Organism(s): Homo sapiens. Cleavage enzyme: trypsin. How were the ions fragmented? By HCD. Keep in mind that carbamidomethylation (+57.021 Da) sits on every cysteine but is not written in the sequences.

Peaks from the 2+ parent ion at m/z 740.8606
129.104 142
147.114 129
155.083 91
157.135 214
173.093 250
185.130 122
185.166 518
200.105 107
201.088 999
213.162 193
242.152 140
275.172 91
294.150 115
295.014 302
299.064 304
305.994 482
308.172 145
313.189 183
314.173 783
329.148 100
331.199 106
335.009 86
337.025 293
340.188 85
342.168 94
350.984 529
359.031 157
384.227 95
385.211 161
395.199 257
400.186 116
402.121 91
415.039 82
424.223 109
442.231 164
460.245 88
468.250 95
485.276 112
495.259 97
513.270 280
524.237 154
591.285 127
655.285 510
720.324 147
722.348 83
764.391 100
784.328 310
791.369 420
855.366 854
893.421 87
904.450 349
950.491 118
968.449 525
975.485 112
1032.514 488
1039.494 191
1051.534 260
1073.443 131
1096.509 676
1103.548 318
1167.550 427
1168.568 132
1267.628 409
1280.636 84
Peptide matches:
  AELAGALAEMETM(ox)K - 0.99
Calculated mass: 1479.6949 Da
Mass error: +7.9 ppm
Explained intensity: 66%
Protein's organism: Homo sapiens
Order not shown by the fragments: A1-E2
What each peak is: {"y1-H2O": 129.104, "y1": 147.114, "internal LA-CO": 157.135, "a2": 173.093, "internal LA": 185.130, "internal AGA": 200.105, "b2": 201.088, "internal LAG": 242.152, "y2": 294.150, "internal LAGA": 313.189, "b3": 314.173, "y3-CH4SO": 331.199, "b4": 385.211, "y3": 395.199, "b5-H2O": 424.223, "b5": 442.231, "y4-CH4SO": 460.245, "a6": 485.276, "b6-H2O": 495.259, "b6": 513.270, "y4": 524.237, "y5-CH4SO": 591.285, "y5": 655.285, "y6-CH4SO": 720.324, "y6": 784.328, "y7-CH4SO": 791.369, "y7": 855.366, "y8-CH4SO": 904.450, "y8": 968.449, "y9-CH4SO": 975.485, "y10-CH4SO": 1032.514, "y9": 1039.494, "y10": 1096.509, "y11-CH4SO": 1103.548, "y11": 1167.550, "y12": 1280.636}